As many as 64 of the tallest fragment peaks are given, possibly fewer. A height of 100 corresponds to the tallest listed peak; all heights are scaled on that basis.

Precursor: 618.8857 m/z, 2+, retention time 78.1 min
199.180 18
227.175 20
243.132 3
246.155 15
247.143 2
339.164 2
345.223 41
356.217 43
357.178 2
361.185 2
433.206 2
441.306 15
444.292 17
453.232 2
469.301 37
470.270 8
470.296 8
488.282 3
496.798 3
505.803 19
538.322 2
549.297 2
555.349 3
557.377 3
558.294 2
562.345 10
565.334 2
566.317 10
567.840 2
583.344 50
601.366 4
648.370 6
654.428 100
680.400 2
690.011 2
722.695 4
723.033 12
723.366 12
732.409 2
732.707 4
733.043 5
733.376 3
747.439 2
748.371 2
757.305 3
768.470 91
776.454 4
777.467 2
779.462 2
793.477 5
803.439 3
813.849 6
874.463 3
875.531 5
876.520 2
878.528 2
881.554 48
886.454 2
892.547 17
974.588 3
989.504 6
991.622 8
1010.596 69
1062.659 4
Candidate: LLEINPLVVAR
Confidence: confident
Mods: none
Matched intensity: 84%
Bonds covered: 10 of 10
Neutral mass: 1235.757 Da
Order taken from the database: none
Annotated peaks:
654.428,y6
768.470,y7
1010.596,y9
583.344,b5
881.554,y8
356.217,b3
345.223,y3
469.301,b4
227.175,b2
505.803,y9(2+)
199.180,a2
892.547,b8
444.292,y4
246.155,y2
441.306,a4
562.345,y10(2+)
566.317,b5-NH3
991.622,b9
793.477,b7
776.454,b7-NH3
1062.659,b10
555.349,a5
557.377,y5
974.588,b9-NH3
243.132,internal LE
496.798,y9-H2O(2+)
339.164,internal EIN-H2O
565.334,b5-H2O
357.178,internal EIN
680.400,b6

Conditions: Peptides were produced with trypsin as the protease. Fragmentation was carried out by CID, with LTQ Orbitrap Velos as the instrument.